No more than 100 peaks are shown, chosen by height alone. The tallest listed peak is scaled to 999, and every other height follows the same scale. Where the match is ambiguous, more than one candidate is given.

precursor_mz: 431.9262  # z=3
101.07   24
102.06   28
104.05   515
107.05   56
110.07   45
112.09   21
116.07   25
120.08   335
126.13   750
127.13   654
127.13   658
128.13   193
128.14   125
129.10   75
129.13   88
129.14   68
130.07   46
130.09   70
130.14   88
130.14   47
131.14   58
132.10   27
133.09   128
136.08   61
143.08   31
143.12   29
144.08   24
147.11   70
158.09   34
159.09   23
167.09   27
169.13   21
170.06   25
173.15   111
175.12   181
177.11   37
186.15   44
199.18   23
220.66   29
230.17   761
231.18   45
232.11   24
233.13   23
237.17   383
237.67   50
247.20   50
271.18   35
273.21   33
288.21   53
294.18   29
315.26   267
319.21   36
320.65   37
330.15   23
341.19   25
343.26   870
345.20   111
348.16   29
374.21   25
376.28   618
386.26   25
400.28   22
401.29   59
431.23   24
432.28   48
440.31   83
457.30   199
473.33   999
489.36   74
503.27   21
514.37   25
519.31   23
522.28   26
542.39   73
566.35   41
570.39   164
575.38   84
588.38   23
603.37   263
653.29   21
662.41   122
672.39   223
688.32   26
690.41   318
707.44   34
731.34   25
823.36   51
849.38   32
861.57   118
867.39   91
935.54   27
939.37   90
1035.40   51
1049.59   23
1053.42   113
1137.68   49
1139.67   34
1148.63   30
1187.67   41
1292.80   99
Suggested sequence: (+229.16)-LPYSMPK(+229.16), firm, 98%
Modifications: a TMT 6/10/11-plex tag on the N-terminus and a TMT 6/10/11-plex tag on K7; Chemical formula: C55[13C]8H102N10[15N]2O14S; Monoisotopic mass: 1292.7568 Da; Precursor error: -0.0 ppm; Intensity explained: 69%; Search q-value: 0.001; Taxon: Cupriavidus necator; Precursor neutral mass: 1292.757 Da; Residues the ladder does not order: none
Matched peaks: M immonium at 104.05, reporter ion at 126.13, reporter ion at 127.13, reporter ion at 127.13, reporter ion at 128.13, reporter ion at 128.14, reporter ion at 129.13, reporter ion at 129.14, reporter ion at 130.14, reporter ion at 130.14, reporter ion at 131.14, Y immonium at 136.08, whole tag at 230.17, whole tag M+1 at 231.18, y2^2 at 237.17, y2^2 M+1 at 237.67, a1 at 315.26, internal PYS-H2O at 330.15, b1 at 343.26, internal PYS at 348.16, y1 at 376.28, b2 at 440.31, y2 at 473.33, a3 at 575.38, b3 at 603.37, a4 at 662.41, b4-H2O at 672.39, b4 at 690.41

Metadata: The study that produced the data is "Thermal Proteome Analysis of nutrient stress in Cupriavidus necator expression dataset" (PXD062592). The specimen is from Cupriavidus necator H16. Sample details: strain: H16; material: cells. Protein digestion was performed with trypsin. What were the spectra measured on? Q Exactive. These are deconvoluted peaks, so an ion of higher charge, the precursor included, can appear at its 1+ m/z.